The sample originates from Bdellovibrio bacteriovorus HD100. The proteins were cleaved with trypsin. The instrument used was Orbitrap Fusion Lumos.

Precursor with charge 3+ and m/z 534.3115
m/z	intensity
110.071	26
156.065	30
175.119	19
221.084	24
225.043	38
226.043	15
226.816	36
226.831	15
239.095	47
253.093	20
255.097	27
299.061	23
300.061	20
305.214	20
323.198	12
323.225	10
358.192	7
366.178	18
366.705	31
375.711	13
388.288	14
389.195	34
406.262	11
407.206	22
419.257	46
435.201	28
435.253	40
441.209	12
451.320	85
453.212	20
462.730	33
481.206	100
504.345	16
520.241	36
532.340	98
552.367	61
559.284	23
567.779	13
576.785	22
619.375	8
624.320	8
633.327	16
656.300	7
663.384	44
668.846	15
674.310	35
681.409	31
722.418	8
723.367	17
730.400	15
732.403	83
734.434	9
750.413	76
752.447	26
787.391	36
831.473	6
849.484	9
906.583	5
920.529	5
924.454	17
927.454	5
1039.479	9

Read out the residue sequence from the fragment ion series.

Neutral mass 1599.913 Da (precursor m/z 534.3115, 3+).

y ladder (C-terminus first), start = water + proton (19.018):
y1 451.320: +432.302 = K(+304.21)
y2 552.367: +101.047 = T
y3 681.409: +129.042 = E
y4 752.447: +71.038 = A
MH+ exceeds the last y ion by 848.47, corresponding to a gap that this step does not resolve

From a start of one proton (1.007), the b ions read from the N-terminal end:
b1 419.257: +418.250 = N with the terminal +304.21
b2 532.340: +113.083 = L/I
b3 663.384: +131.044 = M
b4 750.413: +87.029 = S
b5 849.484: +99.071 = V

Answer: the peptide is (+304.21)-NLMSVAETK(+304.21), with calculated mass 1599.915 Da. The mass differences alone cannot distinguish L from I.

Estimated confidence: very strong
Labelled peaks:
ion	m/z
y1	451.320
y2	552.367
y3	681.409
y4	752.447
b1	419.257
b2	532.340
b3	663.384
b4	750.413
b5	849.484
y4-H2O	734.434
b4-H2O	732.403
b5-H2O	831.473
a2	504.345
a4	722.418
whole tag	305.214